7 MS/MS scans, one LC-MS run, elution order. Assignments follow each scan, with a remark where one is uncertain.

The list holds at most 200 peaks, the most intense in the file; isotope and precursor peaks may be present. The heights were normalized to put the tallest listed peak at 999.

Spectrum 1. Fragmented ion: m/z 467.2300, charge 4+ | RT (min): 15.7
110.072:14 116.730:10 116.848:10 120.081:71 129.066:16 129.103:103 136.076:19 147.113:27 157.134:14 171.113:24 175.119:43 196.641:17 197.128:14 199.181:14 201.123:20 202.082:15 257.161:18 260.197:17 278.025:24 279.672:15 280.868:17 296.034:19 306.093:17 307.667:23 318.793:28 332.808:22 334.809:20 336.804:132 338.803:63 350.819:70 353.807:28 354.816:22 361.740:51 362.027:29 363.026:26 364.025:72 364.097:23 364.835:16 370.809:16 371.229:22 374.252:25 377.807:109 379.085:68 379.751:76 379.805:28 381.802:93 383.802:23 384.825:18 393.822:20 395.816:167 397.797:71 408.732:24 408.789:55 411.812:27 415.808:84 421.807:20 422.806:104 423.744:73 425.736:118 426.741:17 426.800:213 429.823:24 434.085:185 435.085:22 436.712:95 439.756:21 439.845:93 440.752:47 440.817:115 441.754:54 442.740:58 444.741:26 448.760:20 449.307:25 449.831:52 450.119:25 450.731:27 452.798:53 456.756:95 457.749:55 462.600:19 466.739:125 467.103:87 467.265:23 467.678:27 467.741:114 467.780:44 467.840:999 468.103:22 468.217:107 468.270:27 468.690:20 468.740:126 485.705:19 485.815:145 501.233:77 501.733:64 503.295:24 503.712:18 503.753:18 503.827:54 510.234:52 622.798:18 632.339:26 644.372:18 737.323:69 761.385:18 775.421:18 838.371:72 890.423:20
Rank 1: NSFKEQLEEEEEAKR
Chance of being right: 0.90
Calculated monoisotopic mass: 1864.8803 Da
Backbone bonds with an ion: 8 of 14
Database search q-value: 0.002
Precursor neutral mass: 1864.891 Da
Ions assigned: 120.08 -> imm F, 175.12 -> y1, 202.08 -> b2, 307.67 -> y5-H2O^2+, 374.25 -> y3, 436.71 -> y7-H2O^2+, 501.23 -> y8-H2O^2+, 501.73 -> y8-H2O^2+ isotope, 503.30 -> y4, 510.23 -> y8^2+, 632.34 -> y5, 761.39 -> y6, 890.42 -> y7

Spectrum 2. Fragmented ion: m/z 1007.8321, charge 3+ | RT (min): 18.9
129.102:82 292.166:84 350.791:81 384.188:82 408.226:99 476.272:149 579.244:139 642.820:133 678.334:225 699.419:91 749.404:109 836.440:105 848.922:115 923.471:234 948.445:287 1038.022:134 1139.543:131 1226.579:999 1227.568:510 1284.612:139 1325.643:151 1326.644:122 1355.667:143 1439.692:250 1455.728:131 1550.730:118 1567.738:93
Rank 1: TGQEYKPGSPPAAAVQNVSSESSSSVLESK
Chance of being right: 0.90
Calculated monoisotopic mass: 3020.4575 Da
Backbone bonds with an ion: 13 of 29
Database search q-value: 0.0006
Precursor neutral mass: 3020.474 Da
Ions assigned: 129.10 -> y1-H2O, 292.17 -> internal YK, 408.23 -> internal PPAAA, 476.27 -> y4, 579.24 -> b5, 642.82 -> b13^2+, 678.33 -> b14^2+, 749.40 -> y7, 836.44 -> y8, 848.92 -> b17^2+, 923.47 -> y9, 948.45 -> b9, 1139.54 -> y11, 1226.58 -> y12, 1284.61 -> b13, 1325.64 -> y13, 1326.64 -> y13 isotope, 1355.67 -> b14, 1439.69 -> y14, 1550.73 -> y15-NH3, 1567.74 -> y15

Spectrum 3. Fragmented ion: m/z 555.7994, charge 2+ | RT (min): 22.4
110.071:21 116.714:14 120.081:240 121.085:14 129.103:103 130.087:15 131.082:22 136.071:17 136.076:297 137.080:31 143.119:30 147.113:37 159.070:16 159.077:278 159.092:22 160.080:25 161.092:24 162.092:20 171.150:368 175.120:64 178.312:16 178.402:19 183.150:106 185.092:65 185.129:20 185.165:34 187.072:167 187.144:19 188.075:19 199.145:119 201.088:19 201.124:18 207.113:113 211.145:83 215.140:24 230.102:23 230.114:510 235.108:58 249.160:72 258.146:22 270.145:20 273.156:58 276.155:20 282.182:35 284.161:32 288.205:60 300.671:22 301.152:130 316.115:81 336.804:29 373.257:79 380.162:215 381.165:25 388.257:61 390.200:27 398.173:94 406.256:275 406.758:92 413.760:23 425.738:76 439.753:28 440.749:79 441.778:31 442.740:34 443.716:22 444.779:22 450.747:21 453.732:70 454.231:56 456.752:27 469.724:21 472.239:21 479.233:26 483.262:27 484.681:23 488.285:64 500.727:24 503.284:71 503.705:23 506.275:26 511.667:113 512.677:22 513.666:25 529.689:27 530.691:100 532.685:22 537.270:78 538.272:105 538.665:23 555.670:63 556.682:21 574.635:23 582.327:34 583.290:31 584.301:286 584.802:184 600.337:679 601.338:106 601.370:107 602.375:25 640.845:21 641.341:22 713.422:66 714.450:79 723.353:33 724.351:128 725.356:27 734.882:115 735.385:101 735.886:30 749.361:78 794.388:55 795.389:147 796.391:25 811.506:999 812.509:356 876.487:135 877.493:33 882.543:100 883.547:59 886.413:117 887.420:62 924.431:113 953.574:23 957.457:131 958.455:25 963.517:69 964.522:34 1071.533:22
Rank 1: SFYLDLPAGK
Chance of being right: 0.35
Precursor neutral mass: 1109.584 Da
Ions assigned: 120.08 -> imm F, 121.09 -> imm F isotope, 129.10 -> y1-H2O, 130.09 -> y1-NH3, 136.08 -> imm Y, 137.08 -> imm Y isotope, 147.11 -> y1, 207.11 -> a2, 235.11 -> b2, 258.15 -> y3-NH3, 282.18 -> internal LPA, 300.67 -> y6^2+, 380.16 -> b3-H2O, 381.17 -> b3-H2O isotope, 398.17 -> b3, 582.33 -> y6-H2O, 600.34 -> y6, 601.34 -> y6 isotope, 713.42 -> y7, 876.49 -> y8, 877.49 -> y8 isotope
Apparently also in the isolation window: TGAAPIIDVVR/2 at m/z 556.33, with 159.08 -> b2, 175.12 -> y1, 230.11 -> b3, 301.15 -> b4, 373.26 -> y3, 488.29 -> y4, 601.37 -> y5, 714.45 -> y6, 811.51 -> y7, 882.54 -> y8

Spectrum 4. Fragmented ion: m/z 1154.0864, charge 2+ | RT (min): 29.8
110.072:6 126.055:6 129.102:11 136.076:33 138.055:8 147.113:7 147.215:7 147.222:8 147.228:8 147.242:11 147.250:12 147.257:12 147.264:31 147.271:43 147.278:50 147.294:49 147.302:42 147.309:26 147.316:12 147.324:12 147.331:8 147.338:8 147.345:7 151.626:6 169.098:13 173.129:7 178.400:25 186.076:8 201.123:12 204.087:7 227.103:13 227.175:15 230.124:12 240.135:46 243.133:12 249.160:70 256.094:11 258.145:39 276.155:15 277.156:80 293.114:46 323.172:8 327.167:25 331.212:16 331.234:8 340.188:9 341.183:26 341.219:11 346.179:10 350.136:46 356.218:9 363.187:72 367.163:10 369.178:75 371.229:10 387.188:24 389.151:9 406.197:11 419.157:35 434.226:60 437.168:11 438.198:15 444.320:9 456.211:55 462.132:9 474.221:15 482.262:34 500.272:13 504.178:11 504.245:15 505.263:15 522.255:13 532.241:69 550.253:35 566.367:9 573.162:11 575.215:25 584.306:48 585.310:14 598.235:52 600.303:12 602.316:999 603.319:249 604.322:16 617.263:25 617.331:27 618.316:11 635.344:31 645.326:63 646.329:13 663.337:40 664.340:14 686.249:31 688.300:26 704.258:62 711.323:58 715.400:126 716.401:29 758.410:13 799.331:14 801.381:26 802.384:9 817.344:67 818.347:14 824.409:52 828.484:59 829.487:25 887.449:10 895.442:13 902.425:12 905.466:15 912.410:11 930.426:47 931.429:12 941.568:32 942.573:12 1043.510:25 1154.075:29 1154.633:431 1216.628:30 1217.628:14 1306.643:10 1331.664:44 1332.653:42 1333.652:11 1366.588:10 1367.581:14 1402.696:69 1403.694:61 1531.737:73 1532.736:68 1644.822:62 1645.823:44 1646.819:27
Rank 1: IYEGSILEADC[Carbamidomethyl]DILIPAASEK
Chance of being right: 0.99
Calculated monoisotopic mass: 2306.1352 Da
Backbone bonds with an ion: 17 of 20
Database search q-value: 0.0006
Precursor neutral mass: 2306.158 Da
Ions assigned: 129.10 -> y1-H2O, 136.08 -> imm Y, 147.11 -> y1, 169.10 -> internal PA, 173.13 -> internal SI-CO, 201.12 -> internal SI, 227.18 -> internal IL, 240.14 -> internal PAA, 243.13 -> internal LE, 249.16 -> a2, 258.15 -> y2-H2O, 276.16 -> y2, 277.16 -> b2, 293.11 -> internal YE, 327.17 -> internal PAAS, 350.14 -> internal YEG, 356.22 -> internal ILE, 363.19 -> y3, 371.23 -> internal GSIL, 387.19 -> internal EGSI, 389.15 -> internal C[Carbamidomethyl]DI, 406.20 -> b3, 434.23 -> y4, 437.17 -> internal YEGS, 456.21 -> internal PAASE, 462.13 -> internal ADC[Carbamidomethyl]D, 504.18 -> internal DC[Carbamidomethyl]DI, 505.26 -> y5, 522.26 -> a5, 532.24 -> b5-H2O, 550.25 -> b5, 584.31 -> y6-H2O, 585.31 -> y6-H2O isotope, 600.30 -> y11-NH3^2+, 602.32 -> y6, 603.32 -> y6 isotope, 604.32 -> y6 2nd isotope, 635.34 -> a6, 645.33 -> b6-H2O, 646.33 -> b6-H2O isotope, 663.34 -> b6, 664.34 -> b6 isotope, 715.40 -> y7, 716.40 -> y7 isotope, 758.41 -> b7-H2O, 828.48 -> y8, 829.49 -> y8 isotope, 887.45 -> b8-H2O, 905.47 -> b8, 941.57 -> y9, 942.57 -> y9 isotope, 1154.08 -> prec^2+, 1216.63 -> y11, 1217.63 -> y11 isotope, 1331.66 -> y12, 1366.59 -> b12, 1367.58 -> b12 isotope, 1402.70 -> y13, 1403.69 -> y13 isotope, 1531.74 -> y14, 1532.74 -> y14 isotope, 1644.82 -> y15, 1645.82 -> y15 isotope, 1646.82 -> y15 2nd isotope

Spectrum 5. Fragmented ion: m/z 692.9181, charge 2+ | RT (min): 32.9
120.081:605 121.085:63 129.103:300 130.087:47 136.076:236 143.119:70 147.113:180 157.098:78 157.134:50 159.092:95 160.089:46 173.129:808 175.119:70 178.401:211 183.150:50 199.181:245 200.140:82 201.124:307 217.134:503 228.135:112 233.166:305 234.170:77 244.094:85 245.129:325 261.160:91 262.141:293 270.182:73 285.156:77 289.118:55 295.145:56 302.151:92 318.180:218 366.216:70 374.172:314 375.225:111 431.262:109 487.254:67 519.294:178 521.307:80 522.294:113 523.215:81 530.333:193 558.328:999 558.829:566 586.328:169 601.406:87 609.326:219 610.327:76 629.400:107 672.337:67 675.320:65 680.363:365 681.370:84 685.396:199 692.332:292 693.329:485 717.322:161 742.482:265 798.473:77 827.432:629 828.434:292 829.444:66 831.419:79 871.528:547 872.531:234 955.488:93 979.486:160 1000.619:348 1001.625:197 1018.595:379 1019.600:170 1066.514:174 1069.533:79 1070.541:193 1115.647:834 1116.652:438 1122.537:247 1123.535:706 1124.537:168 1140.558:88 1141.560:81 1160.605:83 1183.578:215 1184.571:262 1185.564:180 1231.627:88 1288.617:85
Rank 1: VGLPFELVVIGNK
Chance of being right: 0.99
Calculated monoisotopic mass: 1383.8126 Da
Backbone bonds with an ion: 11 of 12
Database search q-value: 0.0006
Precursor neutral mass: 1383.822 Da
Ions assigned: 120.08 -> imm F, 121.09 -> imm F isotope, 129.10 -> a2, 130.09 -> y1-NH3, 147.11 -> y1, 157.10 -> b2, 261.16 -> y2, 270.18 -> b3, 285.16 -> internal IGN, 318.18 -> y3, 374.17 -> internal PFE, 431.26 -> y4, 487.25 -> internal LPFE, 530.33 -> y5, 558.33 -> y10^2+, 558.83 -> y10^2+ isotope, 586.33 -> internal PFELV, 629.40 -> y6, 685.40 -> internal PFELVV, 742.48 -> y7, 871.53 -> y8, 872.53 -> y8 isotope, 1018.60 -> y9, 1019.60 -> y9 isotope, 1115.65 -> y10, 1116.65 -> y10 isotope

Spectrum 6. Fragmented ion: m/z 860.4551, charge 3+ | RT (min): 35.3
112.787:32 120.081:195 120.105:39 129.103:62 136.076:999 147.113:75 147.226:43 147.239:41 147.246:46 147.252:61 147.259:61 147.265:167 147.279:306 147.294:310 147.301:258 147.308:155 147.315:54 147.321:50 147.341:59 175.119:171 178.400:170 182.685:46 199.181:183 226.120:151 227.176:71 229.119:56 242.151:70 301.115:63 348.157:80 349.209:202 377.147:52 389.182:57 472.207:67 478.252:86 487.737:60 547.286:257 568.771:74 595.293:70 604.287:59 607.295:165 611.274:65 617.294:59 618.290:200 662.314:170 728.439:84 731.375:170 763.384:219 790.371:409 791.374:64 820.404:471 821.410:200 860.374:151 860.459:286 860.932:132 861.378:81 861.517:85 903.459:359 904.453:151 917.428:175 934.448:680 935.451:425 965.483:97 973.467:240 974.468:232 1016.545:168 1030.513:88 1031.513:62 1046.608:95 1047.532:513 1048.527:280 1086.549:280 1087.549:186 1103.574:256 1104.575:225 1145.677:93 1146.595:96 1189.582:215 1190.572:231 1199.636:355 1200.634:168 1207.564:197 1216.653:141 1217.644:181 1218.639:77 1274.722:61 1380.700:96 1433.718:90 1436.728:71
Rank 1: LLPQYLDQDLYAVINGGVEETTK
Chance of being right: 0.99
Calculated monoisotopic mass: 2578.3166 Da
Backbone bonds with an ion: 14 of 22
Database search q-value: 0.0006
Precursor neutral mass: 2578.343 Da
Ions assigned: 129.10 -> y1-H2O, 136.08 -> imm Y, 147.11 -> y1, 199.18 -> a2, 226.12 -> internal PQ, 227.18 -> b2, 229.12 -> internal LD, 349.21 -> y3, 389.18 -> internal PQY, 472.21 -> internal LDQD, 478.25 -> y4, 607.30 -> y5, 617.29 -> internal PQYLD, 728.44 -> b6, 763.38 -> y7, 820.40 -> y8, 821.41 -> y8 isotope, 917.43 -> y9-NH3, 934.45 -> y9, 935.45 -> y9 isotope, 1030.51 -> y10-NH3, 1031.51 -> y10-NH3 isotope, 1047.53 -> y10, 1048.53 -> y10 isotope, 1086.55 -> b9, 1087.55 -> b9 isotope, 1146.60 -> y11, 1199.64 -> b10, 1200.63 -> b10 isotope, 1217.64 -> y12, 1218.64 -> y12 isotope, 1380.70 -> y13, 1433.72 -> b12

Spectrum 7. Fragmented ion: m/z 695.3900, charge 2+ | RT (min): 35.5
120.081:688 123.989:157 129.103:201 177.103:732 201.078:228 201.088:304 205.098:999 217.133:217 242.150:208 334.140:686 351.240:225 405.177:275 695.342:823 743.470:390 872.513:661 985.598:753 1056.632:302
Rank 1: GFEALEALEVALK
Chance of being right: 0.90
Calculated monoisotopic mass: 1388.7551 Da
Backbone bonds with an ion: 5 of 12
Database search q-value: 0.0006
Precursor neutral mass: 1388.765 Da
Ions assigned: 120.08 -> imm F, 129.10 -> y1-H2O, 177.10 -> a2, 201.09 -> internal EA, 205.10 -> b2, 334.14 -> b3, 405.18 -> b4, 743.47 -> y7, 872.51 -> y8, 985.60 -> y9, 1056.63 -> y10

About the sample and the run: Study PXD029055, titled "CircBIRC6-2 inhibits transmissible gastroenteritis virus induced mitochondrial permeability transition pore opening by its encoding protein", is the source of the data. The origin of the sample is Sus scrofa domesticus. The sample: strain: IPEC-J2; material: cells; genotype: overexpression of Flag-BIRC6-236aa; treatment: TGEV infection; dose: 1 MOI; time: 12 h after infection; extract: anti-Flag immunoprecipitate. Proteins were digested with trypsin. Fragment spectra were generated by HCD and measured on Orbitrap Fusion Lumos.